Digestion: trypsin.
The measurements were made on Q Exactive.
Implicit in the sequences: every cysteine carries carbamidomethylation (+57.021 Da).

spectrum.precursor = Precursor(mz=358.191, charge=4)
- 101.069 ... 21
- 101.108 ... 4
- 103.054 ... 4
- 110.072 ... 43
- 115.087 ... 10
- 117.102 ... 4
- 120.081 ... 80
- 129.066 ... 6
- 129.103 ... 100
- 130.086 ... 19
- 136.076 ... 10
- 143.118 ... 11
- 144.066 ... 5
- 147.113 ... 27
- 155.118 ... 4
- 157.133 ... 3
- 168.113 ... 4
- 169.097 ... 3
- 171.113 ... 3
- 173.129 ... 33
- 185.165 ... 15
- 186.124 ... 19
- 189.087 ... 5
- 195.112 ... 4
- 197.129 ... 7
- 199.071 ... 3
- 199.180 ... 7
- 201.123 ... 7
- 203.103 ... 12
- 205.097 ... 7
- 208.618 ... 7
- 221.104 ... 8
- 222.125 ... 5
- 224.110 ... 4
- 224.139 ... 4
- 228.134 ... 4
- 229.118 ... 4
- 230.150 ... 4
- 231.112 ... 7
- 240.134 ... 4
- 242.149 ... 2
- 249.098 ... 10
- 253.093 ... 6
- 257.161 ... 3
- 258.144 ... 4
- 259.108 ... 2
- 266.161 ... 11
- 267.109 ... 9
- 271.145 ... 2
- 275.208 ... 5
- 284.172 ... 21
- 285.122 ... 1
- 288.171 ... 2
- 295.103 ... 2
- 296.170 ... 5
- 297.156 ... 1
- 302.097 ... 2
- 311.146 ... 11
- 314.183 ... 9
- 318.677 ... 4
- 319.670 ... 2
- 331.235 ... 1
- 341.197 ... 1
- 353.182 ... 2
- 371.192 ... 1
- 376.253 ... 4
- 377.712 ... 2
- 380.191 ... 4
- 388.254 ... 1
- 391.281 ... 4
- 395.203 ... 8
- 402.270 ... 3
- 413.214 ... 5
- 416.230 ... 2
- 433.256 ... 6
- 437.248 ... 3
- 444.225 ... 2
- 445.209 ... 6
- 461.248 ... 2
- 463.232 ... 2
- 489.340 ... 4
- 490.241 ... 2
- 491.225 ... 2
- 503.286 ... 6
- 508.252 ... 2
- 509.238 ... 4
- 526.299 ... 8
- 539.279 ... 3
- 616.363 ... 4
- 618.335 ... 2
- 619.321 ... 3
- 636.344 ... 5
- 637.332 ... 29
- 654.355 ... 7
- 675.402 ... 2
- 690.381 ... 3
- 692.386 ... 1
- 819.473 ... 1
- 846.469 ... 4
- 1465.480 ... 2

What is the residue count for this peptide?
It has 12 residues.

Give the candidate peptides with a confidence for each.
1. GKQFDTVQLEHK (0.99)

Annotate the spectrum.
101.108 immonium K, 110.072 immonium H, 120.081 immonium F, 129.103 y1-H2O, 130.086 y1-NH3, 147.113 y1, 168.113 b2-H2O, 169.097 b2-NH3, 186.124 b2, 222.125 b4-H2O++, 266.161 y2-H2O, 284.172 y2, 296.170 b3-H2O, 297.156 b3-NH3, 314.183 b3, 318.677 y5-H2O++, 353.182 internal QLE-H2O, 371.192 internal QLE, 380.191 b7-NH3++, 395.203 y3-H2O, 413.214 y3, 433.256 a4, 444.225 b4-NH3, 461.248 b4, 508.252 internal QLEH, 526.299 y4, 636.344 y5-H2O, 637.332 y5-NH3, 654.355 y5
Likely co-fragmented peptide: LLGNGELTKK/3 at m/z 358.22, with 275.208 y2, 376.253 y3, 489.340 y4, 675.402 y6, 846.469 y8